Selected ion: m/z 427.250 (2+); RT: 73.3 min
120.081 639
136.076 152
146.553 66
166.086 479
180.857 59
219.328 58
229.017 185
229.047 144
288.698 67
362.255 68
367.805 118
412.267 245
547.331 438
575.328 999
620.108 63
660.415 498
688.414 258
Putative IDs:
1) RIAAYLF, 0.80
2) RAIAYLF, 0.10
3) VGRVYLF, 0.05
Peak labels under the best match: {"120.081": "imm F", "136.076": "imm Y", "166.086": "y1", "412.267": "b4", "547.331": "a5", "575.328": "b5", "660.415": "a6", "688.414": "b6"}

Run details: organism=Homo sapiens. Sample conditions: material: frontal cortex; clinical group: Alzheimer's disease. Digest: Lys-N. These are HCD spectra acquired on Orbitrap Eclipse.